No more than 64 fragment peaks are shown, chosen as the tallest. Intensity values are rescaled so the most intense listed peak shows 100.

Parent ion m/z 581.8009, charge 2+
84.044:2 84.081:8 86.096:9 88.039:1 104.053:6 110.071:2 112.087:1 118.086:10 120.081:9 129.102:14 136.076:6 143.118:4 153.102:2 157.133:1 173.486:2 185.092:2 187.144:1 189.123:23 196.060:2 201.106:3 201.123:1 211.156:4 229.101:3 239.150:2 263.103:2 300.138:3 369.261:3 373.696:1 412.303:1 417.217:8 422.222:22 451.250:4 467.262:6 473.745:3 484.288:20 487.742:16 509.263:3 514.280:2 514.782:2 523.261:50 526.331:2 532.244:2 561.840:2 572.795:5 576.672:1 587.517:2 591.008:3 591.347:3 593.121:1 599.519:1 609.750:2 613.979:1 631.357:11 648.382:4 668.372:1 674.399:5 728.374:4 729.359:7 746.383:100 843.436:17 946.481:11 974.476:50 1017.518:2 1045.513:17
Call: RVLDFDPMAV [very high, 99%]
PTMs: none | Precursor error: +1.7 ppm | Matched intensity: 82% | Cleavages seen: 7 of 9 | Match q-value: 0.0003 | Source protein: ATP-dependent DNA helicase PIF1 (PIF1, Q9H611) | Position in protein: 592-601 | Protein's organism: Homo sapiens | Measured neutral mass: 1161.587 Da
Peak annotations: 86.10 imm(L/I) | 88.04 imm(D) | 104.05 imm(M) | 112.09 imm(R-NH3) | 118.09 y1+ | 120.08 imm(F) | 189.12 y2+ | 201.11 internal PM-CO | 229.10 internal PM | 239.15 b2-NH3+ | 263.10 internal DF | 300.14 internal PMA | 369.26 b3+ | 373.70 b6++ | 417.22 y4+ | 422.22 b7++ | 467.26 b4-NH3+ | 484.29 b4+ | 487.74 b8++ | 523.26 b9++ | 532.24 y5+ | 572.80 p-H2O++ | 631.36 b5+ | 728.37 b6-H2O+ | 729.36 b6-NH3+ | 746.38 b6+ | 843.44 b7+ | 946.48 a8+ | 974.48 b8+ | 1017.52 a9+ | 1045.51 b9+

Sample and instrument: Species: Homo sapiens. Recorded for this sample: run type: fraction series; strain: SK-N-MC expressing HLA-A*02:01; material: cells; health: Ewing sarcoma; treatment: interferon gamma; dose: 100 IU/mL; time: 24 h; extract: HLA class I peptides (bb7.2 immunoprecipitation); fraction: 9. Digestion protocol: none (no protease). The mass spectrometer used was Orbitrap Fusion, with HCD as the fragmentation method.